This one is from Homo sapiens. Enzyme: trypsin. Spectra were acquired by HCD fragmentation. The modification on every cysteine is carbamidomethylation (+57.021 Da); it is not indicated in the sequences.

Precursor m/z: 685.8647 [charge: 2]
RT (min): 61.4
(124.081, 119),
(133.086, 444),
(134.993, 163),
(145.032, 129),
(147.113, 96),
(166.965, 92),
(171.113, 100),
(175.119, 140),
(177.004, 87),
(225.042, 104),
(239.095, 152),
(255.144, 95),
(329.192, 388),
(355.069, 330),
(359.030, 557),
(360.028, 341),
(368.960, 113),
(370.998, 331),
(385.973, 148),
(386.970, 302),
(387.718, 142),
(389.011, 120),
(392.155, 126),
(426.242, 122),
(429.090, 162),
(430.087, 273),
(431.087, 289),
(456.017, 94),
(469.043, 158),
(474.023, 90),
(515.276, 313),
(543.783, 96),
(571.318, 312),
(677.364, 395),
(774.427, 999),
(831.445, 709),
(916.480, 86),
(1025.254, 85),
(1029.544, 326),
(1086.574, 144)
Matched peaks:
mz,ion
171.113,b_2
175.119,y_1
255.144,y_2-NH3
329.192,y_3
387.718,y_8++
426.242,y_4
515.276,y_11++
543.783,y_12++
677.364,y_7
774.427,y_8
831.445,y_9
1029.544,y_11
1086.574,y_12
Interpretation: GLNGPTGPPGPPGPR
Chance of being right: 99%
Modifications: none
Calculated mass: 1369.7102 Da
Backbone bonds with an ion: 9 of 14
Protein match: Collagen alpha-1(X) chain (COL10A1, Q03692)
Neutral mass: 1369.715 Da